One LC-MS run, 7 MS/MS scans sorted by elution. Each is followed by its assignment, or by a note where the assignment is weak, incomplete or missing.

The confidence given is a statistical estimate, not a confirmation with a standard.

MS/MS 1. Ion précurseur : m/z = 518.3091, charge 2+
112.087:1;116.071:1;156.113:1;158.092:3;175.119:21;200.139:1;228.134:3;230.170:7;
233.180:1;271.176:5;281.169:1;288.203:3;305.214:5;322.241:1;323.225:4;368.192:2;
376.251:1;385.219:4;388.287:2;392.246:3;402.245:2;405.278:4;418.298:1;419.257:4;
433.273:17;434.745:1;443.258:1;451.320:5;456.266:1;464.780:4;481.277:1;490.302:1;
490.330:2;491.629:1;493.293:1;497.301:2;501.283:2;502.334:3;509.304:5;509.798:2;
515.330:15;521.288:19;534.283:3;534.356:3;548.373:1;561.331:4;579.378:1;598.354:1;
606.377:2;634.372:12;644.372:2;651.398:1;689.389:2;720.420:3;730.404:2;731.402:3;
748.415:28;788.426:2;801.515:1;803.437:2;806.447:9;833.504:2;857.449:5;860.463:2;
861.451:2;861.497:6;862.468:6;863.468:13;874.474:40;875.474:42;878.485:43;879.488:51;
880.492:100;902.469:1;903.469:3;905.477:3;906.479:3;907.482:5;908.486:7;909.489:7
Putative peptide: (tmtpro)-GGDITLR
Match probability: 75%
Next best: -
Measured neutral mass: 1034.604 Da
Explained peaks:
  112.09 imm. R-NH3
  158.09 y(1)-NH3
  175.12 y(1)
  271.18 y(2)-NH3
  288.20 y(2)
  305.21 whole tag
  419.26 b(2)
  502.33 y(4)
  509.30 precursor-H2O^2
  509.80 precursor-NH3^2
  534.28 b(3)
  720.42 a(5)
  730.40 b(5)-H2O
  748.42 b(5)
  833.50 a(6)
  861.50 b(6)

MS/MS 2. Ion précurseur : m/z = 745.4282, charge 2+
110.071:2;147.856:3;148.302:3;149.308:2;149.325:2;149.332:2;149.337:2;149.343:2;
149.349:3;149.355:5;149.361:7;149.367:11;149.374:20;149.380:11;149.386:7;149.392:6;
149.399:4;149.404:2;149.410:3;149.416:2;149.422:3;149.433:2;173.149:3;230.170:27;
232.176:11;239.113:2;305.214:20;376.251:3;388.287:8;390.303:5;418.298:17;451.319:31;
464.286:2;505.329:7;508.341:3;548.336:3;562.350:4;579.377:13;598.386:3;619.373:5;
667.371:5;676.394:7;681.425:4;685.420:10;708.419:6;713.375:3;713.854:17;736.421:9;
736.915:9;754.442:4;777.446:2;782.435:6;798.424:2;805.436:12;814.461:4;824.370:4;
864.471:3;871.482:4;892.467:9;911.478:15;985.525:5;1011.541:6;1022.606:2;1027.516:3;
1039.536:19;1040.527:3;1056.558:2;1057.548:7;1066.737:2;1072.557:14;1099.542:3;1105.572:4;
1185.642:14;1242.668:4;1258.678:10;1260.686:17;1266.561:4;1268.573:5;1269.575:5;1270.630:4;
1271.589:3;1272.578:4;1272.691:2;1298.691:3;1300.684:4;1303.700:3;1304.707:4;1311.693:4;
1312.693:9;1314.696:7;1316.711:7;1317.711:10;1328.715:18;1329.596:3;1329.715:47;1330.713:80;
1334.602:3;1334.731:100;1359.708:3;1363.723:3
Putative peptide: (tmtpro)-LSNYEQK(tmtpro)
Match probability: 99%
Next best: -
Explained intensity: 23%
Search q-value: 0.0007
Organism: Homo sapiens
Measured neutral mass: 1488.842 Da
Explained peaks:
  305.21 whole tag
  390.30 a(1)
  418.30 b(1)
  451.32 y(1)
  505.33 b(2)
  562.35 y(2)-NH3
  579.38 y(2)
  619.37 b(3)
  708.42 y(3)
  736.42 precursor-H2O^2
  736.92 precursor-NH3^2
  754.44 a(4)
  782.44 b(4)
  871.48 y(4)
  911.48 b(5)
  985.53 y(5)
  1011.54 a(6)
  1039.54 b(6)
  1072.56 y(6)

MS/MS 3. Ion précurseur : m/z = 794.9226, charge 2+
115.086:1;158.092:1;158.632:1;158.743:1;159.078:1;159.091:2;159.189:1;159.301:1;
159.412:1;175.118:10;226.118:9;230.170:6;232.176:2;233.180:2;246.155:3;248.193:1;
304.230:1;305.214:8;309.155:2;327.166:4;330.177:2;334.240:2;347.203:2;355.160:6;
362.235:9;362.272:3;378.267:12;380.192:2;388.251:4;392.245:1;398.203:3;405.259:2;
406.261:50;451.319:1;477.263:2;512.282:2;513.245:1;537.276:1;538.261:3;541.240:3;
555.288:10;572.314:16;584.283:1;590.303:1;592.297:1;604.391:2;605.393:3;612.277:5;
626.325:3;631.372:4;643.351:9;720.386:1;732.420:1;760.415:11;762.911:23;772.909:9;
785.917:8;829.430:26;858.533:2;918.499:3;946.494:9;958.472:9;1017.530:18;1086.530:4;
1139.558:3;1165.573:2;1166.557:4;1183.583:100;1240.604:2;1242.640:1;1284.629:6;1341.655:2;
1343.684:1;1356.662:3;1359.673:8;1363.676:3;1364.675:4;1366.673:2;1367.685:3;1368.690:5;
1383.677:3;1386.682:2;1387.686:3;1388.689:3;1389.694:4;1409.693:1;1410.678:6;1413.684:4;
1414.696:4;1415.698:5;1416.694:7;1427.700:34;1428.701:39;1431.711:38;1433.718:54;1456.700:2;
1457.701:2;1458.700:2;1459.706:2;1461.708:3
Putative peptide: (tmtpro)-TPQEWAPQTAR
Match probability: 99%
Next best: -
Explained intensity: 51%
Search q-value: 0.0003
Organism: Homo sapiens
Measured neutral mass: 1587.831 Da
Explained peaks:
  158.09 y(1)-NH3
  159.09 imm. W
  175.12 y(1)
  226.12 PQ internal
  246.16 y(2)
  305.21 whole tag
  309.16 PQT-H2O internal
  327.17 PQT internal
  330.18 y(3)-NH3
  347.20 y(3)
  355.16 PQE internal
  378.27 a(1)
  398.20 APQT internal
  406.26 b(1)
  541.24 PQEW internal
  555.29 y(5)-NH3
  572.31 y(5)
  592.30 y(10)^2
  612.28 PQEWA internal
  626.33 y(6)-NH3
  631.37 b(3)
  643.35 y(6)
  732.42 a(4)
  760.42 b(4)
  785.92 precursor-H2O^2
  829.43 y(7)
  918.50 a(5)
  946.49 b(5)
  958.47 y(8)
  1017.53 b(6)
  1086.53 y(9)
  1165.57 y(10)-H2O
  1166.56 y(10)-NH3
  1183.58 y(10)
  1242.64 b(8)
  1343.68 b(9)

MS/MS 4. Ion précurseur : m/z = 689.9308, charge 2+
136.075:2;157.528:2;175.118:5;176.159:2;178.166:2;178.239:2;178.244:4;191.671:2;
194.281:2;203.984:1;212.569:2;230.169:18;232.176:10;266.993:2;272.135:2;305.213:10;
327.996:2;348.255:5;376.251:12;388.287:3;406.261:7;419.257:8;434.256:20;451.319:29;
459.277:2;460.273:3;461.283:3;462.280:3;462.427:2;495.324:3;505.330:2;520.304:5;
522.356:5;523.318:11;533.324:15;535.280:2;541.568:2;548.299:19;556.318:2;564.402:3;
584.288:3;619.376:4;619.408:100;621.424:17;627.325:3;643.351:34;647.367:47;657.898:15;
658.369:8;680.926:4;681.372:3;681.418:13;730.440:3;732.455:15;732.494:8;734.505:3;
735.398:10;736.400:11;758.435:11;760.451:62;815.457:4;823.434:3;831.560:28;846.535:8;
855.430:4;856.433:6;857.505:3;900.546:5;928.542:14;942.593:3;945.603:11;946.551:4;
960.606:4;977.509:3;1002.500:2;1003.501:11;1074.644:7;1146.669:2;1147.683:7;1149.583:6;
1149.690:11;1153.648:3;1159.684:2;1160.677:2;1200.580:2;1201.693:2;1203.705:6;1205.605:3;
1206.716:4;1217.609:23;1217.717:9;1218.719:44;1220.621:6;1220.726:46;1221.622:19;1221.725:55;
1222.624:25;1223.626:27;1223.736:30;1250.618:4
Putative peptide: (tmtpro)-NEPIGLK(tmtpro)
Match probability: 99%
Next best: -
Explained intensity: 17%
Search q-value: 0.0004
Organism: Homo sapiens
Measured neutral mass: 1377.847 Da
Explained peaks:
  305.21 whole tag
  419.26 b(1)
  451.32 y(1)
  520.30 a(2)
  548.30 b(2)
  564.40 y(2)
  621.42 y(3)
  680.93 precursor-H2O^2
  681.42 precursor-NH3^2
  730.44 a(4)
  734.51 y(4)
  758.44 b(4)
  815.46 b(5)
  831.56 y(5)
  900.55 a(6)
  928.54 b(6)
  942.59 y(6)-H2O
  960.61 y(6)
Looks chimeric with: (tmtpro)-AFPDSPGLNR, 2+, precursor 689.38. Ions: y(1) 175.12, b(2) 523.32, y(5) 556.32, y(6) 643.35, b(4) 735.40, y(8) 855.43, y(9) 1002.50

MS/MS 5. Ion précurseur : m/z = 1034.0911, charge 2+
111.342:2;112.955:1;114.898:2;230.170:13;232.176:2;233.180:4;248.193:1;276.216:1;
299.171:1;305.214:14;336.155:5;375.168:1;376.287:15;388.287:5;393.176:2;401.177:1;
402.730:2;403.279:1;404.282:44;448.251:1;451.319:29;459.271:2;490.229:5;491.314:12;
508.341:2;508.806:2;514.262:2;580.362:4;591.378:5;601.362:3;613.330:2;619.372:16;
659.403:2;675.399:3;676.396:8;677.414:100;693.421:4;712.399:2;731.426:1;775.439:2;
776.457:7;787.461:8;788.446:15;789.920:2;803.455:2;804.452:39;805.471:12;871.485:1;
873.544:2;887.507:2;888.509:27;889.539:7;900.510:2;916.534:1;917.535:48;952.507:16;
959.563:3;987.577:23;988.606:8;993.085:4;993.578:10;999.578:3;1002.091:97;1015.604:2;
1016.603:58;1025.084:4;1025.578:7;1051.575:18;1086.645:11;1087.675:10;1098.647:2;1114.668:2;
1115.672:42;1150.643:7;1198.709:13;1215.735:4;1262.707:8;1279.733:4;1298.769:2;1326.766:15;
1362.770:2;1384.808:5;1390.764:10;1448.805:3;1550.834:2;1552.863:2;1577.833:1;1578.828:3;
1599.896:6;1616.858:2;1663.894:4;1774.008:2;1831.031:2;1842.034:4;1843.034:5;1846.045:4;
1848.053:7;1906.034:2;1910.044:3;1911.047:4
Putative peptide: (tmtpro)-VSQGQLVVM(ox)QPEK(tmtpro)
Match probability: 99%
Next best: -
Explained intensity: 84%
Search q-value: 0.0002
Organism: Homo sapiens
Measured neutral mass: 2066.168 Da
Explained peaks:
  299.17 GQL internal
  305.21 whole tag
  375.17 VM(ox)Q internal
  376.29 a(1)
  401.18 SQGQ internal
  404.28 b(1)
  451.32 y(1)
  491.31 b(2)
  580.36 y(2)
  591.38 a(3)
  601.36 b(3)-H2O
  619.37 b(3)
  659.40 y(3)-H2O
  676.40 b(4)
  677.41 y(3)
  776.46 a(5)
  787.46 y(4)-H2O
  788.45 y(4)-NH3
  804.45 b(5)
  805.47 y(4)
  888.51 y(5)-CH4SO
  889.54 a(6)
  900.51 b(6)-NH3
  917.54 b(6)
  952.51 y(5)
  987.58 y(6)-CH4SO
  988.61 a(7)
  999.58 b(7)-NH3
  1002.09 precursor-CH4SO^2
  1016.60 b(7)
  1025.08 precursor-H2O^2
  1025.58 precursor-NH3^2
  1051.58 y(6)
  1086.65 y(7)-CH4SO
  1087.68 a(8)
  1098.65 b(8)-NH3
  1115.67 b(8)
  1150.64 y(7)
  1198.71 b(9)-CH4SO
  1262.71 b(9)
  1326.77 b(10)-CH4SO
  1362.77 a(10)
  1384.81 y(10)-CH4SO
  1390.76 b(10)
  1448.81 y(10)
  1552.86 b(12)-CH4SO
  1599.90 y(12)-CH4SO
  1616.86 b(12)
  1663.89 y(12)

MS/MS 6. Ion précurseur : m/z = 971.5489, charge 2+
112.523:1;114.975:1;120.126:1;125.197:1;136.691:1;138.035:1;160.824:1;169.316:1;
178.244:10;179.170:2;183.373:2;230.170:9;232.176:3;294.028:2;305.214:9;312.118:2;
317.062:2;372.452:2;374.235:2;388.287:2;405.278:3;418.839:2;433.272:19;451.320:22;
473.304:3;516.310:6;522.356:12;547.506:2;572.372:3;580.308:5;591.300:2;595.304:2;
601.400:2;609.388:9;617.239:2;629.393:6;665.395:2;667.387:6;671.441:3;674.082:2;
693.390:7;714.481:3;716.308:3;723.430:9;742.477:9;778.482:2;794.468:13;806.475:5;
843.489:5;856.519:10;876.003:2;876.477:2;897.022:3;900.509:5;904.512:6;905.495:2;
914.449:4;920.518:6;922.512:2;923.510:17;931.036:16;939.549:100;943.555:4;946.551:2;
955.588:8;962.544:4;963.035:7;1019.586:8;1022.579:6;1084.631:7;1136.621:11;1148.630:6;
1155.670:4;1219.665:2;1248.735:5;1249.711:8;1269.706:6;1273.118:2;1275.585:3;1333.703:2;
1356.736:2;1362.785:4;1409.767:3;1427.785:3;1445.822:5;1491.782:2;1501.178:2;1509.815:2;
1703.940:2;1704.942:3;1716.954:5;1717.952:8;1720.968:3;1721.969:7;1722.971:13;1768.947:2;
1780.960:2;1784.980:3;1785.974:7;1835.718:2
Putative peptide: (tmtpro)-QM(ox)LLNVEANSAK(tmtpro)
Match probability: 99%
Next best: -
Explained intensity: 64%
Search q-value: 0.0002
Organism: Homo sapiens
Measured neutral mass: 1941.083 Da
Explained peaks:
  305.21 whole tag
  405.28 a(1)
  433.27 b(1)
  451.32 y(1)
  516.31 b(2)-CH4SO
  522.36 y(2)
  580.31 b(2)
  609.39 y(3)
  629.39 b(3)-CH4SO
  665.40 a(3)
  693.39 b(3)
  723.43 y(4)
  742.48 b(4)-CH4SO
  778.48 a(4)
  794.47 y(5)
  806.48 b(4)
  856.52 b(5)-CH4SO
  905.50 y(6)-H2O
  920.52 b(5)
  923.51 y(6)
  939.55 precursor-CH4SO^2
  955.59 b(6)-CH4SO
  962.54 precursor-H2O^2
  963.04 precursor-NH3^2
  1019.59 b(6)
  1022.58 y(7)
  1084.63 b(7)-CH4SO
  1136.62 y(8)
  1148.63 b(7)
  1155.67 b(8)-CH4SO
  1219.67 b(8)
  1249.71 y(9)
  1269.71 b(9)-CH4SO
  1333.70 b(9)
  1356.74 b(10)-CH4SO
  1362.79 y(10)
  1427.79 b(11)-CH4SO
  1445.82 y(11)-CH4SO
  1491.78 b(11)
  1509.82 y(11)

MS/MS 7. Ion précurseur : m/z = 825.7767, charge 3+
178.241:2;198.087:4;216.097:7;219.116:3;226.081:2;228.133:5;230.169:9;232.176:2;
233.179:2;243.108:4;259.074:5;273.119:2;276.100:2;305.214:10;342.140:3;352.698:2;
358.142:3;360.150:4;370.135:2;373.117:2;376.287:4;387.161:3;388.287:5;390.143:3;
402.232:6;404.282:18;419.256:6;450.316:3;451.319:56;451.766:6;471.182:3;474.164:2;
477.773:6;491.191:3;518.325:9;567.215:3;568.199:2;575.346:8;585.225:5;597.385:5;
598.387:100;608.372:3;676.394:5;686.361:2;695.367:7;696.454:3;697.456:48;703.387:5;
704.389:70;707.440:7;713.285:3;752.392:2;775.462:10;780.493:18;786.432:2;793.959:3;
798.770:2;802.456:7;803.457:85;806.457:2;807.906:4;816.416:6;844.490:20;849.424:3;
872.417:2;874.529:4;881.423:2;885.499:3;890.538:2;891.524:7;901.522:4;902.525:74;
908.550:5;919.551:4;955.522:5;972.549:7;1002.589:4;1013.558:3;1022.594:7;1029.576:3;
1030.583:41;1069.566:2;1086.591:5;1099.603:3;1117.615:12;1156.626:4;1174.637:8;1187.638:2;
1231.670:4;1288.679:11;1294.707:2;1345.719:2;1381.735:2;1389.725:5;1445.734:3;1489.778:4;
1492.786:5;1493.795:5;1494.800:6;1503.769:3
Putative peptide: (tmtpro)-VNGEVVQSGNTNQM(ox)VFK(tmtpro)
Match probability: 99%
Next best: -
Explained intensity: 78%
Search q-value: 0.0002
Organism: Homo sapiens
Measured neutral mass: 2474.308 Da
Explained peaks:
  198.09 QS-H2O internal
  216.10 QS internal
  228.13 VQ internal
  243.11 NQ internal
  273.12 QSG internal
  276.10 QM(ox) internal
  305.21 whole tag
  360.15 SGNT internal
  376.29 a(1)
  387.16 QSGN internal
  390.14 NQM(ox) internal
  404.28 b(1)
  451.32 y(1)
  491.19 TNQM(ox) internal
  518.33 b(2)
  575.35 b(3)
  598.39 y(2)
  676.39 a(4)
  697.46 y(3)
  704.39 b(4)
  775.46 a(5)
  780.49 y(4)-CH4SO
  786.43 b(5)-NH3
  803.46 b(5)
  844.49 y(4)
  874.53 a(6)
  885.50 b(6)-NH3
  902.53 b(6)
  908.55 y(5)-CH4SO
  955.52 y(5)-NH3
  972.55 y(5)
  1002.59 a(7)
  1013.56 b(7)-NH3
  1022.59 y(6)-CH4SO
  1030.58 b(7)
  1069.57 y(6)-NH3
  1086.59 y(6)
  1099.60 b(8)-H2O
  1117.62 b(8)
  1156.63 b(9)-H2O
  1174.64 b(9)
  1187.64 y(7)
  1288.68 b(10)
  1294.71 y(9)-CH4SO
  1381.74 y(10)-CH4SO
  1389.73 b(11)
  1445.73 y(10)
  1503.77 b(12)

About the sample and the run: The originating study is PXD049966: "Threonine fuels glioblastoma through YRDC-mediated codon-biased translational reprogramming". organism=Homo sapiens. Cell pellets lysed in NP-40 buffer with protease and phosphatase inhibitors; 50 µg protein trypsin-digested, TMTpro labelled, fractionated, and analysed on an Orbitrap Fusion Lumos with MS2 acquisition. Sample details: strain: GSC456; material: glioblastoma stem cells; health: glioblastoma; fraction: 04. Protease: trypsin. Which instrument and fragmentation? Orbitrap Fusion Lumos and HCD.